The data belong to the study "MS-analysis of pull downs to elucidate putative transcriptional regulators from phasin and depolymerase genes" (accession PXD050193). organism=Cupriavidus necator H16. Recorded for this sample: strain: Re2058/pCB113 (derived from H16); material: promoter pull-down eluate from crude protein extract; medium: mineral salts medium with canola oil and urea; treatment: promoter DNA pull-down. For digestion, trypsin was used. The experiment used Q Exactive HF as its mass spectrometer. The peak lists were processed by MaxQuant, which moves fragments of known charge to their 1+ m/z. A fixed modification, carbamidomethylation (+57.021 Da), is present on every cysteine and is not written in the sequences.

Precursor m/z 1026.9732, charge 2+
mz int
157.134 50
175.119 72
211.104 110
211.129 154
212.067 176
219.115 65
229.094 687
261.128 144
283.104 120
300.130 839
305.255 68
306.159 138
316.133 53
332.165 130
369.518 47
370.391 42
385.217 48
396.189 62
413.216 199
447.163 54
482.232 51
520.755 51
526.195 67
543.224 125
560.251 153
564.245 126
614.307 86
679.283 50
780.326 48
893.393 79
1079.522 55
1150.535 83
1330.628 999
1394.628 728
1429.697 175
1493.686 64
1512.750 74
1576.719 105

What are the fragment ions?
y12-CH4SO	1330.628
b3	300.130
y12	1394.628
b2	229.094
b4	413.216
b2-NH3	212.067
y13-CH4SO	1429.697
b5	560.251
internal-IM[+15.9949]	261.128
y2	306.159
internal-AIM[+15.9949]	332.165
y4	564.245
b5-NH3	543.224
b3-NH3	283.104
y10	1150.535
y7	893.393
y1	175.119
y13	1493.686
b4-NH3	396.189
y9	1079.522
internal-PM[+15.9949]A	316.133
y5	679.283
y6	780.326
a4	385.217

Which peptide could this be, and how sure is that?
NNAIM[+15.9949]VPM[+15.9949]ASVLTDEEMR
Estimated confidence: very high, 99%

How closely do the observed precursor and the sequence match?
Computed m/z 1026.9736, giving -0.4 ppm error.

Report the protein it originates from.
C-type cytochrome (H16_A3451, Q0K652), residues 94 to 111.

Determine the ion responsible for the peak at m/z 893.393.
Peak m/z 893.393 -> y7: the last 7 residues (LTDEEMR), charge 1+.